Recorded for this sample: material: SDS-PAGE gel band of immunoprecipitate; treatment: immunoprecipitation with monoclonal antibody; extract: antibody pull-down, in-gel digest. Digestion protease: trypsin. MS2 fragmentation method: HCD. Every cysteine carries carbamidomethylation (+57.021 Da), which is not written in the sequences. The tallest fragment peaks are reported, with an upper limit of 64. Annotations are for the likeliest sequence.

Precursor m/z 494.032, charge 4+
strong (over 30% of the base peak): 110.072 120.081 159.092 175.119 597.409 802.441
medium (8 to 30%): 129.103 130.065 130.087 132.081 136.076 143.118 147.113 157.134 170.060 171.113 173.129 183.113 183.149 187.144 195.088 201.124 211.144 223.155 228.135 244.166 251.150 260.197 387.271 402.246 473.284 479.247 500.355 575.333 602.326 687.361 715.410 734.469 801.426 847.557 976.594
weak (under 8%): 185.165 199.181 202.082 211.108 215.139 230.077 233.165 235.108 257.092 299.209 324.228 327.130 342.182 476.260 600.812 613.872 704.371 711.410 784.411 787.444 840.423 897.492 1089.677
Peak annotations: {"imm(H)": 110.072, "y1": 175.119, "b2-NH3": 211.108, "b2": 228.135, "y5++": 299.209, "internal PLL": 324.228, "internal NDP": 327.130, "y3": 387.271, "y4": 500.355, "y5": 597.409, "y10++": 613.872, "y6": 734.469, "y7": 847.557, "y8": 976.594, "y9": 1089.677}
Peptide matches: {"INDPIHGHIELHPLLVR": "almost certain, 99%"}
Modified residues: none | Chemical formula: C90H145N27O23 | Monoisotopic mass: 1972.1007 Da | Share of listed intensity explained: 33% | Backbone bonds with an ion: 10 of 16 | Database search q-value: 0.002 | From protein: Deoxynucleoside triphosphate triphosphohydrolase SAMHD1 (SAMHD1, Q9Y3Z3) | Specificity: one end was not made by the enzyme | Stretches of unproven order: I1-N2, D3-G7, L15-V16